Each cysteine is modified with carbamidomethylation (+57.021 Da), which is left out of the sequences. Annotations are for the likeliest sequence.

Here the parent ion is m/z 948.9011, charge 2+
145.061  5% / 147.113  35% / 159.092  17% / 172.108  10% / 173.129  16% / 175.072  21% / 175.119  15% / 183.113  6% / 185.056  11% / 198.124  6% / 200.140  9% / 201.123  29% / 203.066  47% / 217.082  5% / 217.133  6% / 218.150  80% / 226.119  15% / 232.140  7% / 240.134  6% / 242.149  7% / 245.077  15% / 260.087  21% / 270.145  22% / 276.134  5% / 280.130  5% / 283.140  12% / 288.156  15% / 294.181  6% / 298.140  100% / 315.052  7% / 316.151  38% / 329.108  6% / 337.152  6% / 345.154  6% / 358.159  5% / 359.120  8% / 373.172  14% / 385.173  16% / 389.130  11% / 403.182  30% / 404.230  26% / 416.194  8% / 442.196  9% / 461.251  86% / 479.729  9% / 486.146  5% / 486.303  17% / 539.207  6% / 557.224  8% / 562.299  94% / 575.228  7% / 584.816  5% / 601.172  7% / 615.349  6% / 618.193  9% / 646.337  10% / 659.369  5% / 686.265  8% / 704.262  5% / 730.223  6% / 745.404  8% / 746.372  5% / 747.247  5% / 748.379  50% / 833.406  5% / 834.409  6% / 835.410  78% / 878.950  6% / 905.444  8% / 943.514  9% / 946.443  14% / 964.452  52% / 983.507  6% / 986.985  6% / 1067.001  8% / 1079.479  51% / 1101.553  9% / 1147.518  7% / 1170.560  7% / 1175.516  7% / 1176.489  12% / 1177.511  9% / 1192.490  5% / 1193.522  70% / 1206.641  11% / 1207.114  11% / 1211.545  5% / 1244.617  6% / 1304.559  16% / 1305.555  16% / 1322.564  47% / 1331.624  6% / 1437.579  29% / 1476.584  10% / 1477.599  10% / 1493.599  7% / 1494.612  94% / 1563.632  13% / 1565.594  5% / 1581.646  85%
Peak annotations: 147.113 [y1 +K] | 218.150 [y2 +A] | 404.230 [y3 +W] | 461.251 [y4 +G] | 562.299 [y5 +T] | 748.379 [y6 +W] | 835.410 [y7 +S] | 964.452 [y8 +E] | 1079.479 [y9 +D] | 1193.522 [y10 +N] | 1322.564 [y11 +E] | 1437.579 [y12 +D] | 1494.612 [y13 +G] | 1581.646 [y14 +S] | 203.066 [b2 +DS] | 316.151 [b3 +L] | 403.182 [b4 +S] | 575.228 [b6 +GD] | 200.140 [y2-18] | 201.123 [y2-17] | 946.443 [y8-18] | 1175.516 [y10-18] | 1176.489 [y10-17] | 1304.559 [y11-18] | 1477.599 [y13-17] | 1563.632 [y14-18] | 185.056 [b2-18] | 298.140 [b3-18] | 385.173 [b4-18] | 442.196 [b5-18] | 557.224 [b6-18] | 686.265 [b7-18] | 175.072 [a2] | 288.156 [a3] | 145.061 [internal SG] | 217.082 [internal ES] | 245.077 [internal DE] | 260.087 [internal SGD] | 345.154 [internal WTG] | 359.120 [internal DEN] | 373.172 [internal LSGD] | 389.130 [internal SGDE] | 416.194 [internal TGWA] | 159.092 [immonium W] | 1305.555 [y11-18 isotope]
Rank 1: DSLSGDENDESWTGWAK
Assignment confidence: 99%
Modifications: none
Elemental formula: C80H113N21O33
Theoretical neutral mass: 1895.7810 Da
Explained intensity: 77%
Bond coverage: 15 of 16
Measured neutral mass: 1895.788 Da
Stretches of unproven order: D1-S2

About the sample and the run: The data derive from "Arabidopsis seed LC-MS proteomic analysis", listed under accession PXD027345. The sample originates from Arabidopsis thaliana. Freeze-dried seeds extracted in Tris/sucrose/KCl/MgCl2 buffer with cycloheximide and chloramphenicol; chloroform/methanol precipitation; tryptic digest; Oasis HLB SPE cleanup; nanoAcquity 2-D UPLC coupled to Q Exactive HF. Sample conditions: strain: Columbia-0; material: germinating seeds; genotype: wild type; extract: total protein, chloroform/methanol precipitation, tryptic digest. Proteins were digested with trypsin. The spectra come from Q Exactive HF, and fragmentation was by HCD.